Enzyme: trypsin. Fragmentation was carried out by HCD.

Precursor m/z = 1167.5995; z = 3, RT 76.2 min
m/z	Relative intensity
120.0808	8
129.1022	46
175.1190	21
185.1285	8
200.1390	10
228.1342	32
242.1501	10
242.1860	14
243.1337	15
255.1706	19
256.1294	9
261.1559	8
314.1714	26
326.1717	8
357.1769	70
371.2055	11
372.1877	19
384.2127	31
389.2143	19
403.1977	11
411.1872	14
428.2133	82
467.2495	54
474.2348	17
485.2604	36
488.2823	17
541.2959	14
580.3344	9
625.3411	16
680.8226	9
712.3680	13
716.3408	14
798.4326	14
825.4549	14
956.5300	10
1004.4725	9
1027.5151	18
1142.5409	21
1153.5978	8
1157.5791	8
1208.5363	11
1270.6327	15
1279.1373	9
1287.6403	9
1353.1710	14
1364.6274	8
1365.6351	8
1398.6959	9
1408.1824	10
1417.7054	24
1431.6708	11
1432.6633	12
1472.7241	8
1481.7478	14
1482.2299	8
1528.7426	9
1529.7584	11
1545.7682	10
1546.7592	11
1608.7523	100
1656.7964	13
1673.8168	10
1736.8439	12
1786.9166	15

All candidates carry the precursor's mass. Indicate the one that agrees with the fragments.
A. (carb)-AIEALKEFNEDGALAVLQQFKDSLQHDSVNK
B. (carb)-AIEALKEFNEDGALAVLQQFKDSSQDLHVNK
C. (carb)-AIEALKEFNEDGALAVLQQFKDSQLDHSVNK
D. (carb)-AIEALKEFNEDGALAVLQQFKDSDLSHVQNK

Candidate D. The matched b and y ions number 16 for A, 16 for B, 16 for C and 21 for D.

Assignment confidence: firm
Assigned peaks:
m/z 120.0808: imm(F)
m/z 129.1022: y1-H2O+
m/z 185.1285: internal-AL
m/z 200.1390: a2+
m/z 228.1342: b2+
m/z 242.1501: internal-LQ
m/z 242.1860: internal-LK
m/z 243.1337: internal-IE
m/z 261.1559: y2+
m/z 314.1714: internal-IEA
m/z 357.1769: b3+
m/z 371.2055: y3-H2O+
m/z 372.1877: y3-NH3+
m/z 389.2143: y3+
m/z 428.2133: b4+
m/z 488.2823: y4+
m/z 541.2959: b5+
m/z 625.3411: y5+
m/z 680.8226: b12++
m/z 712.3680: y6+
m/z 716.3408: b13++
m/z 798.4326: b7+
m/z 825.4549: y7+
m/z 1027.5151: y9+
m/z 1142.5409: y10+
m/z 1270.6327: y11+
m/z 1408.1824: y25-NH3++
m/z 1417.7054: y12+
m/z 1431.6708: b13+
m/z 1432.6633: b13+ iso1
m/z 1528.7426: y13-NH3+
m/z 1529.7584: y13-NH3+ iso1
m/z 1545.7682: y13+
m/z 1546.7592: y13+ iso1
m/z 1656.7964: y14-NH3+
m/z 1673.8168: y14+
m/z 1786.9166: y15+